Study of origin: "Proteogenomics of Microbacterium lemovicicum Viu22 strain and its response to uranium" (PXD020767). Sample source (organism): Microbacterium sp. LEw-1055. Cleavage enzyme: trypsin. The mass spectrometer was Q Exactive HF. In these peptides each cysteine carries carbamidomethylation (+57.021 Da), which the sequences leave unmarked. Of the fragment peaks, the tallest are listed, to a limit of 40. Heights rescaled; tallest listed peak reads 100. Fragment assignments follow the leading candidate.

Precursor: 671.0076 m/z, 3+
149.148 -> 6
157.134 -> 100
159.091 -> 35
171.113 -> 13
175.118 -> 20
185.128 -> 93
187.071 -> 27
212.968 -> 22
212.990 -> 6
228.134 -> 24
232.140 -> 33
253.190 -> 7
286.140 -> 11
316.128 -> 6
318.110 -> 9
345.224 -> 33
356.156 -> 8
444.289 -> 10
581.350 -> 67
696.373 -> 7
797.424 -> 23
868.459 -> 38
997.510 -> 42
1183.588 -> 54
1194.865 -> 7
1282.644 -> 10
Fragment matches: [(175.12, "y1+"), (232.14, "y2+"), (345.22, "y3+"), (444.29, "y4+"), (581.35, "y5+"), (696.37, "y6+"), (797.42, "y7+"), (868.46, "y8+"), (997.51, "y9+"), (1183.59, "y10+"), (1282.64, "y11+"), (185.13, "b2+"), (157.13, "a2+"), (171.11, "IG internal"), (187.07, "GE internal"), (228.13, "IGG internal"), (286.14, "GEV internal"), (316.13, "WE internal"), (318.11, "MGE internal"), (159.09, "immonium W")]
Putative peptide: IAIGGMGEVWEATDHVIGR
Assignment confidence: confident
PTMs: none; Chemical formula: C88H139N25O27S; Calculated monoisotopic mass: 2009.9993 Da; Precursor error: +0.8 ppm; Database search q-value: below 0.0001; Order not fixed by the main ion series: I1-A2, I3-E8